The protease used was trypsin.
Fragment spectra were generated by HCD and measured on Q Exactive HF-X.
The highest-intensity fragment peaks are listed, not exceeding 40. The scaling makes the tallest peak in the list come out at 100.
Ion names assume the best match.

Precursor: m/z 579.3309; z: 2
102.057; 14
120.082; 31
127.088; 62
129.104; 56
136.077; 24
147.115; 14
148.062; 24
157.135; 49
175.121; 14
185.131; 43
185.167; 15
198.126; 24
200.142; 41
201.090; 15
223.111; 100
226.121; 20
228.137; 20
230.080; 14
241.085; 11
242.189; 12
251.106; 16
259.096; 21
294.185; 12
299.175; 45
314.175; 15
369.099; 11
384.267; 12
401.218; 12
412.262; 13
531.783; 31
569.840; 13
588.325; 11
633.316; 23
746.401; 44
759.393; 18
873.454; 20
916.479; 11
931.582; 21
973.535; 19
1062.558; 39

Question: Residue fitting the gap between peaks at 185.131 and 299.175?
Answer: The spacing comes out at 114.044. That corresponds to asparagine (N), residue mass 114.043.

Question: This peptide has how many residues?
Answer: 10 residues in total.

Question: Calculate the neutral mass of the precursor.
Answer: A neutral mass of 1156.647 Da follows from (m/z − 1.00728) × 2.

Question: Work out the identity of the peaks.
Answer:
102.06: Imm-E
148.06: y1
157.14: a2
185.13: b2
259.10: y2-H2O
299.18: b3
384.27: a4
412.26: b4
633.32: y5
746.40: y6
973.54: y8

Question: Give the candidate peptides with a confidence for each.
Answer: LANILKVEEE
P(correct): 0.99

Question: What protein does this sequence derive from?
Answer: Ribonuclease P protein component (rnpA, A0AB35FYM7, Leuconostoc gelidum), residues 107 to 116.

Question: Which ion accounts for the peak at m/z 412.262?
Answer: m/z 412.262: b4, the first 4 residues (LANI), charge 1+.

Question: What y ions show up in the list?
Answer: y1, y5, y6 and y8.

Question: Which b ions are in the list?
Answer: b2, b3 and b4.